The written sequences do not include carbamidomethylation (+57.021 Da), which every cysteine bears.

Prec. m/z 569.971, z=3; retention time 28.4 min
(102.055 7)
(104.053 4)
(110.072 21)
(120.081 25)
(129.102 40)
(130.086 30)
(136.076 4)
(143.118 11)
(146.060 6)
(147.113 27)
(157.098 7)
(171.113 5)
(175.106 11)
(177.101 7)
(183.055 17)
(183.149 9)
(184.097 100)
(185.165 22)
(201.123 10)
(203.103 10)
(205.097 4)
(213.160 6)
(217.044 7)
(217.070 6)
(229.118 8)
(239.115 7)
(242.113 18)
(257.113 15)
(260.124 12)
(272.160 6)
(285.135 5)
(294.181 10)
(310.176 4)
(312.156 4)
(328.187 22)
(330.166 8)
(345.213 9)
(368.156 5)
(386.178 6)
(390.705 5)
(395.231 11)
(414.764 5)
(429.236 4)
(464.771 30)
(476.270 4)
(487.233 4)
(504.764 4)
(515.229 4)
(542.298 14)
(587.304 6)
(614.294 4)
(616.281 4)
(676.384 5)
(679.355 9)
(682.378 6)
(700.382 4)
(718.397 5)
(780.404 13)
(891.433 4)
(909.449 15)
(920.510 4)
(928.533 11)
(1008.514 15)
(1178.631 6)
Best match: VK[+100.0160]TTGIVETHFTFK, secure, 99%
Monoisotopic mass: 1706.8879 Da
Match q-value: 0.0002
Neutral mass: 1706.891 Da
Order not shown by the fragments: V1-K2
Assigned peaks:
(102.055 7) imm. E
(104.053 4) none
(110.072 21) imm. H
(120.081 25) imm. F
(129.102 40) y1-H2O
(130.086 30) y1-NH3
(136.076 4) none
(143.118 11) none
(146.060 6) none
(147.113 27) y1
(157.098 7) none
(171.113 5) none
(175.106 11) none
(177.101 7) none
(183.055 17) none
(183.149 9) none
(184.097 100) none
(185.165 22) none
(201.123 10) none
(203.103 10) none
(205.097 4) none
(213.160 6) none
(217.044 7) none
(217.070 6) none
(229.118 8) none
(239.115 7) none
(242.113 18) int(TTG-H2O)
(257.113 15) none
(260.124 12) int(TTG)
(272.160 6) int(TGI)
(285.135 5) none
(294.181 10) y2
(310.176 4) b2-H2O
(312.156 4) int(VET-H2O)
(328.187 22) b2
(330.166 8) int(VET)
(345.213 9) none
(368.156 5) int(ETH)
(386.178 6) none
(390.705 5) y6++
(395.231 11) y3
(414.764 5) none
(429.236 4) b3
(464.771 30) none
(476.270 4) none
(487.233 4) int(THFT)
(504.764 4) y8++
(515.229 4) int(ETHF)
(542.298 14) y4
(587.304 6) b5
(614.294 4) none
(616.281 4) none
(676.384 5) none
(679.355 9) y5
(682.378 6) b6-H2O
(700.382 4) b6
(718.397 5) none
(780.404 13) y6
(891.433 4) y7-H2O
(909.449 15) y7
(920.510 4) none
(928.533 11) none
(1008.514 15) y8
(1178.631 6) y10

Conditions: The material is from Mus musculus. Sample conditions: strain: C57BL/6; material: brain tissue; treatment: sham (saline injection); time: 3 days after surgery; extract: succinyllysine-enriched peptides. Protease for the digest: trypsin. The instrument was Q Exactive HF, and the fragmentation method was HCD.